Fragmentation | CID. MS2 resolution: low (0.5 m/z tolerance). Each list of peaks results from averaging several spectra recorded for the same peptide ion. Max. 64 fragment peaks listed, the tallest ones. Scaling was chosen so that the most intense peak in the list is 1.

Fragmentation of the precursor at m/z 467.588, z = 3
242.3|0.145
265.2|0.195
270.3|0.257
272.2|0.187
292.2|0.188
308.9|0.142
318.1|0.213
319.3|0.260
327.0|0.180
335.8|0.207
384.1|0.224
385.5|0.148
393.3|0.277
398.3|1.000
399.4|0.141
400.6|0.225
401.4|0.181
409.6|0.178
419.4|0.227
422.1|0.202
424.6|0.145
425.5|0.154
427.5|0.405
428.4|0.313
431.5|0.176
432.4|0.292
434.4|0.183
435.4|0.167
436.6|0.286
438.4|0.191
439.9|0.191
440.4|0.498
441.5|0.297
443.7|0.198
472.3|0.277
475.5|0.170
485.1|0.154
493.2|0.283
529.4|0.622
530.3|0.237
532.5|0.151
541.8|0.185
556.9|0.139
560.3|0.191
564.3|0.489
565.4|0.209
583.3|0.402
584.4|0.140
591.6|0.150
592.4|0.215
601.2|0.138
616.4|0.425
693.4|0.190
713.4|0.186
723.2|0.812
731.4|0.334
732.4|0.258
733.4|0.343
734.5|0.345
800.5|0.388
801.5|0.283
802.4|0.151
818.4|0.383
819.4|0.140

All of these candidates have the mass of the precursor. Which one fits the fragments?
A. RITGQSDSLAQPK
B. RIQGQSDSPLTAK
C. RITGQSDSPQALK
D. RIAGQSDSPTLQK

RIQGQSDSPLTAK, labeled B. Matched b and y ions stand at 3 for A, 19 for B, 2 for C and 4 for D.

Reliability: 0.99
Assignments: 319.3 -> y3 +TAK | 432.4 -> y4 +L | 529.4 -> y5 +P | 616.4 -> y6 +S | 308.9 -> y6++ | 731.4 -> y7 +D | 818.4 -> y8 +S | 270.3 -> b2 +RI | 398.3 -> b3 +Q | 583.3 -> b5 +GQ | 335.8 -> b6++ +S | 393.3 -> b7++ +D | 541.8 -> b10++ +SPL | 592.4 -> b11++ +T | 242.3 -> a2 | 399.4 -> b3 isotope | 530.3 -> y5 isotope | 584.4 -> b5 isotope | 819.4 -> y8 isotope